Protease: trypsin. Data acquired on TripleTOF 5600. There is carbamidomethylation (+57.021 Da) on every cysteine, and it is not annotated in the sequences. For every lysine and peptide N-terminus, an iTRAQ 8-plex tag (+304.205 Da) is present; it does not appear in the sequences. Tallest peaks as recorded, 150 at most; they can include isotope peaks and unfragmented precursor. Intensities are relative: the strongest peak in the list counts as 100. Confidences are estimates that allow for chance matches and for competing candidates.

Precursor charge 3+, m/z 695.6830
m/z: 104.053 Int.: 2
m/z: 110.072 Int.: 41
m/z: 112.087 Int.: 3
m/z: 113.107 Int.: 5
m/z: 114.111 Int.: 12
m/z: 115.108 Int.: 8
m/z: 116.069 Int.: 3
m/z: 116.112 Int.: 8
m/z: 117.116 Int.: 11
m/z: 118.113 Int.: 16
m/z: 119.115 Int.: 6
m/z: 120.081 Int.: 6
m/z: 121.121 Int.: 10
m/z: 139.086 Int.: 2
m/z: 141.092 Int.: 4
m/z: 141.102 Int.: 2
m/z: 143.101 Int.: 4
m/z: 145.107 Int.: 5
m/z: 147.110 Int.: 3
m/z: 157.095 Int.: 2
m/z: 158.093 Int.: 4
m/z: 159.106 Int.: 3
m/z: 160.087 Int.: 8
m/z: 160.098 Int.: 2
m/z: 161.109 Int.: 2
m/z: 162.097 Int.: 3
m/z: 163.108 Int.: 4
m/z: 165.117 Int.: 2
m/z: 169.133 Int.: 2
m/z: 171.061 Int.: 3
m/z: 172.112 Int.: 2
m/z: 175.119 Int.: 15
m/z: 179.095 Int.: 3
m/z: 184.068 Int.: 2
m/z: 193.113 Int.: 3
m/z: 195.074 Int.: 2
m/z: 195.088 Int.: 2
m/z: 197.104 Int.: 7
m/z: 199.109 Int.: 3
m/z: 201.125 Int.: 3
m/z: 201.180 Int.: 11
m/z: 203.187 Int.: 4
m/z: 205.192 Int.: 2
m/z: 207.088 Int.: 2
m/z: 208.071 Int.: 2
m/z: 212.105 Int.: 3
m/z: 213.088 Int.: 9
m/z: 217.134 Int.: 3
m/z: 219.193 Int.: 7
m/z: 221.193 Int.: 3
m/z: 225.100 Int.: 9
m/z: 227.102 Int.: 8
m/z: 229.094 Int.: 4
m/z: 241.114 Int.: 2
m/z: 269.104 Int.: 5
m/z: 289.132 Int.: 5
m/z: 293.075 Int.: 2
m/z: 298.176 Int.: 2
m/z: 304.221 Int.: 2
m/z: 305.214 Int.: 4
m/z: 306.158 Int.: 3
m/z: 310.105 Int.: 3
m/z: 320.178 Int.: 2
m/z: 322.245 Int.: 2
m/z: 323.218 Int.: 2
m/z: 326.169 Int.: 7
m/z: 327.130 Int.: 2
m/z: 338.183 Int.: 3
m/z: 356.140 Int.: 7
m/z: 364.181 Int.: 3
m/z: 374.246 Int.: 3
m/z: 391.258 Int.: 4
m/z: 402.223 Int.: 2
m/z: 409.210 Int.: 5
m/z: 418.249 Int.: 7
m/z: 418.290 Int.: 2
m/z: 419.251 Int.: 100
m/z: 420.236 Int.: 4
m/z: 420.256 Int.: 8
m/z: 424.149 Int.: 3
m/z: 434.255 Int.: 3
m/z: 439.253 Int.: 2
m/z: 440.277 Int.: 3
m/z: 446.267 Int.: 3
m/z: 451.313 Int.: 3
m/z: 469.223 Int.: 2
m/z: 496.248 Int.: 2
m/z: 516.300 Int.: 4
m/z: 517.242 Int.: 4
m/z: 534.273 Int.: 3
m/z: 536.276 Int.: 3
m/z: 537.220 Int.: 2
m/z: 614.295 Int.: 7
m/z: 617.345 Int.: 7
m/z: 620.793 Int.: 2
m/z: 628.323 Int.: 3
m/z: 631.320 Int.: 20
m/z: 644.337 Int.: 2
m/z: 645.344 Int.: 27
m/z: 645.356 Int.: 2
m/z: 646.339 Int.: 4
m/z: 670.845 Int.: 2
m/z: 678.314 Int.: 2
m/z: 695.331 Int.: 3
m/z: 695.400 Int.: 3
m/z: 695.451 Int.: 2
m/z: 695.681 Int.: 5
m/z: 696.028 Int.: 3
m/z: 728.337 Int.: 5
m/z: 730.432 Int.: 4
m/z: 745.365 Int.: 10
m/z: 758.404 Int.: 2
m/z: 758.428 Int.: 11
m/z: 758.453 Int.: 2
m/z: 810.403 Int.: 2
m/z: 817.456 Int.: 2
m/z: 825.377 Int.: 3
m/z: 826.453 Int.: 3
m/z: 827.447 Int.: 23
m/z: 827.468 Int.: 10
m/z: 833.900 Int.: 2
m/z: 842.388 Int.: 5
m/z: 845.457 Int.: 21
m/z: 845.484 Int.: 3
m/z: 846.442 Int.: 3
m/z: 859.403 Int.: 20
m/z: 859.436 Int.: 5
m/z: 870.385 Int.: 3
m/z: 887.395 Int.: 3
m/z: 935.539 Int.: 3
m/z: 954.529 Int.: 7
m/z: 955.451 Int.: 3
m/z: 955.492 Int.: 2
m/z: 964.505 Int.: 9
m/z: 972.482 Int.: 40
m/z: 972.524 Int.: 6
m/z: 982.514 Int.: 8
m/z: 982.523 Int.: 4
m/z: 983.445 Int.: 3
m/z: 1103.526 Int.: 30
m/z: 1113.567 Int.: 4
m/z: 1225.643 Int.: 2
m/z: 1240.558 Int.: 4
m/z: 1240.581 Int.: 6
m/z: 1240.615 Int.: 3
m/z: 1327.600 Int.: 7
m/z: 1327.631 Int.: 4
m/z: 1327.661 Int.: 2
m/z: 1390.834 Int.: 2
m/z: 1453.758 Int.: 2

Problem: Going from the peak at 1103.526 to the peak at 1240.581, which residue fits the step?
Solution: The peaks are 137.055 apart, matching histidine (H) with residue mass 137.059.

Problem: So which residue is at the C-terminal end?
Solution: Arginine, written R.

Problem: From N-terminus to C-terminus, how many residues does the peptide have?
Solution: It has 15 residues.

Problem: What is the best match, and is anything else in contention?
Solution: NPEISHMLNNPDIMR
Match confidence: 0.99

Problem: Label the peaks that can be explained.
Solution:
mz,ion
175.119,y1
306.158,y2
534.273,y4
631.320,y5
745.365,y6
859.403,y7
972.482,y8
1103.526,y9
1240.581,y10
620.793,y10++
1327.631,y11
419.251,b1
516.300,b2
645.356,b3
758.428,b4
845.457,b5
982.523,b6
1113.567,b7
670.845,b9++
833.900,b12++
158.093,y1-NH3
289.132,y2-NH3
517.242,y4-NH3
614.295,y5-NH3
728.337,y6-NH3
364.181,y6-H2O++
842.388,y7-NH3
955.451,y8-NH3
825.377,y14-NH3++
628.323,b3-NH3
827.447,b5-H2O
964.505,b6-H2O
391.258,a1
617.345,a3
730.432,a4
954.529,a6
695.681,parent+++
199.109,internal PE-CO
227.102,internal PE
229.094,internal NN
269.104,internal HM
326.169,internal PDI
327.130,internal NPD
338.183,internal ISH
469.223,internal ISHM
104.053,Imm-M
110.072,Imm-H
112.087,Imm-R-NH3
113.107,reporter
114.111,reporter
115.108,reporter
116.112,reporter
117.116,reporter
118.113,reporter
119.115,reporter
121.121,reporter
420.256,b1 isotope